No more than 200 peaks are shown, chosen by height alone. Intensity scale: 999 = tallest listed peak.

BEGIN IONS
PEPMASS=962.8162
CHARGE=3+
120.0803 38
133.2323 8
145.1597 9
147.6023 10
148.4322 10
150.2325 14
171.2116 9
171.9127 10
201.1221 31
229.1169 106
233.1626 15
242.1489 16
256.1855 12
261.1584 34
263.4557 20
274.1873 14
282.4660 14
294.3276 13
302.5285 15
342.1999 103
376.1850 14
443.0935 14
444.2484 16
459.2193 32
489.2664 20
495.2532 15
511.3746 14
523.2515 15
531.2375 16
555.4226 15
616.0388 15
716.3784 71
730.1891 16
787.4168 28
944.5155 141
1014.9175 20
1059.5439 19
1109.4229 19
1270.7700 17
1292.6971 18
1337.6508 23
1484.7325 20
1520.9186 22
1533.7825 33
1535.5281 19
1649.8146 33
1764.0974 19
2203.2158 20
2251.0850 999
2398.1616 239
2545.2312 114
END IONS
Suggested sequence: EVLFFPAMRPPQEESAAAQAPLTEEK
Estimated probability: 0.60
Competing matches: other (0.40)
Observed mass: 2885.427 Da
What each peak is:
m/z 120.0803: imm. F
m/z 201.1221: a2+
m/z 229.1169: b2+
m/z 233.1626: internal LF-CO
m/z 261.1584: internal LF
m/z 342.1999: b3+
m/z 489.2664: b4+
m/z 716.3784: y6+
m/z 787.4168: y7+
m/z 2251.0850: y21+
m/z 2398.1616: y22+
m/z 2545.2312: y23+

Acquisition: Sample origin: Arabidopsis thaliana. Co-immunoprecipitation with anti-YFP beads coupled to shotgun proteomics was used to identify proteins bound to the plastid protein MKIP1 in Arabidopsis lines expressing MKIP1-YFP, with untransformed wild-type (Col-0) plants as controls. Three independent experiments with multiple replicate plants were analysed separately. Sample conditions: strain: Col-0; extract: anti-YFP co-immunoprecipitate. Enzyme used for proteolysis: trypsin. Run on Q Exactive. The peak lists were processed by MaxQuant, which moves fragments of known charge to their 1+ m/z.